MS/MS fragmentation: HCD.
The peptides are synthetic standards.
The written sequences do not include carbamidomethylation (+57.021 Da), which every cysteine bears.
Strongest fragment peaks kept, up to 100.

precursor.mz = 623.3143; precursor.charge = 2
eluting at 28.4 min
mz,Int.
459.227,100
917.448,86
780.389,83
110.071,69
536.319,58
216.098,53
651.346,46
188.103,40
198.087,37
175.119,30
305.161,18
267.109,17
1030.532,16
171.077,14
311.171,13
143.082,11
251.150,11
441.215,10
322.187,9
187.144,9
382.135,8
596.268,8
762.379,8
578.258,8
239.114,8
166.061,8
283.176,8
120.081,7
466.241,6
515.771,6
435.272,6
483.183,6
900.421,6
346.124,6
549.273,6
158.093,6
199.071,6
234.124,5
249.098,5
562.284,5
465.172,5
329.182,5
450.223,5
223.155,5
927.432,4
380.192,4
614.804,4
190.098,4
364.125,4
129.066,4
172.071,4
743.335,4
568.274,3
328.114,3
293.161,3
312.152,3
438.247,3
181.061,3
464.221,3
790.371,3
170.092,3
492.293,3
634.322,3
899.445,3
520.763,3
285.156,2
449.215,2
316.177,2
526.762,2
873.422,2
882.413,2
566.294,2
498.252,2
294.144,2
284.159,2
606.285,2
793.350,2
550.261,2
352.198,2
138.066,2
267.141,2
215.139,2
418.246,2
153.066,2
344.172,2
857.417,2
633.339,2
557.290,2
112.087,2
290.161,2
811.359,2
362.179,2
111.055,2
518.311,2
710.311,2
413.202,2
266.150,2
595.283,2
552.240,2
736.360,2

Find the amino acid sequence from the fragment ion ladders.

Precursor: m/z 623.3143; charge: 2+; neutral mass: 1244.614 Da.

Reading the y ions from the C-terminus, with water plus a proton (19.018) as the start:
y1 175.119: +156.101 = R
y2 322.187: +147.068 = F
y3 435.272: +113.085 = L/I
y4 536.319: +101.047 = T
y5 651.346: +115.027 = D
y6 780.389: +129.043 = E
y7 917.448: +137.059 = H
y8 1030.532: +113.084 = L/I
What is left from the last y ion to MH+: 215.09 = a gap consistent with N + T, or Q + S

In the b series, reading runs from the N-terminus and begins at a proton (1.007):
b2 216.098: +215.091 = a gap consistent with N + T, or Q + S
b3 329.182: +113.084 = L/I
b4 466.241: +137.059 = H
b5 595.283: +129.042 = E
b6 710.311: +115.028 = D
b7 811.359: +101.048 = T
Going from the last b ion to the whole peptide (MH+ minus water): 416.25 = a gap that this step does not resolve

Putting the steps together: <gap 215.091>LHEDTLFR. This is not a full sequence. I and L are not distinguished.

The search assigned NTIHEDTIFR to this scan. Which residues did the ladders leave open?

215.091: NT, 215.091 by calculation
Its calculated mass is 1244.615 Da, and the precursor gives 1244.614.

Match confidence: 99%
Fragment ions: 175.119 [y1] | 322.187 [y2] | 435.272 [y3] | 536.319 [y4] | 651.346 [y5] | 780.389 [y6] | 917.448 [y7] | 459.227 [y7++] | 1030.532 [y8] | 515.771 [y8++] | 566.294 [y9++] | 216.098 [b2] | 329.182 [b3] | 466.241 [b4] | 595.283 [b5] | 710.311 [b6] | 811.359 [b7] | 158.093 [y1-NH3] | 305.161 [y2-NH3] | 418.246 [y3-NH3] | 518.311 [y4-H2O] | 633.339 [y5-H2O] | 634.322 [y5-NH3] | 762.379 [y6-H2O] | 899.445 [y7-H2O] | 900.421 [y7-NH3] | 450.223 [y7-H2O++] | 557.290 [y9-H2O++] | 198.087 [b2-H2O] | 199.071 [b2-NH3] | 311.171 [b3-H2O] | 312.152 [b3-NH3] | 449.215 [b4-NH3] | 578.258 [b5-NH3] | 793.350 [b7-H2O] | 188.103 [a2] | 438.247 [a4] | 614.804 [p-NH3++] | 187.144 [internal TI-CO] | 215.139 [internal TI] | 223.155 [internal IH-CO] | 239.114 [internal HE-CO] | 249.098 [internal HE-H2O] | 251.150 [internal IH] | 267.109 [internal HE] | 328.114 [internal EDT-H2O] | 346.124 [internal EDT] | 352.198 [internal TIH] | 364.125 [internal HED-H2O] | 380.192 [internal IHE] | 382.135 [internal HED] | 483.183 [internal HEDT] | 110.071 [imm. H] | 112.087 [imm. R-NH3] | 120.081 [imm. F]